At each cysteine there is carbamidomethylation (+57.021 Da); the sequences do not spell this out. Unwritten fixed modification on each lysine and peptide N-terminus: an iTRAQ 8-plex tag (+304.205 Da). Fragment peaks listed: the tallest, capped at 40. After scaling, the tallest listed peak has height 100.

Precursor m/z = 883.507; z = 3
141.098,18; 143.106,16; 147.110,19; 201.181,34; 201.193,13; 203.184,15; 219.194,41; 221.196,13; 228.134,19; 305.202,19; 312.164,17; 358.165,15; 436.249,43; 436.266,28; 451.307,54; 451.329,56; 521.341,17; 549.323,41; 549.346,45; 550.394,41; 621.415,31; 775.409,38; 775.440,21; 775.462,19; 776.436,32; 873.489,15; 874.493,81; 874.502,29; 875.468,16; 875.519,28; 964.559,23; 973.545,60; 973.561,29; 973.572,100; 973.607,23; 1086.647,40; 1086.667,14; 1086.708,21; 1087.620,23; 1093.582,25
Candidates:
1. MLPEVVLLENIEDDLAVK (0.99)
Modifications: only the fixed ones; Theoretical neutral mass: 2647.4968 Da; Cleavages seen: 10 of 17; Precursor neutral mass: 2647.499 Da; Residues whose order the peaks leave open: P3-E4, L8-I11, D13-L15, V17-K18
Explained peaks: 436.249: b_1, 521.341: a_2, 549.346: b_2, 550.394: y_2, 621.415: y_3, 775.440: b_4, 874.502: b_5, 964.559: y_6, 973.572: b_6, 1086.647: b_7, 1093.582: y_7

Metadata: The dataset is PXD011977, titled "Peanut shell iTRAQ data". Sample organism: Arachis hypogaea. Sample details: run type: fraction series; material: shell; extract: high-pH reversed-phase peptide fraction; itraq channels: mixed treatment conditions. For digestion, trypsin was used. Instrument = TripleTOF 5600.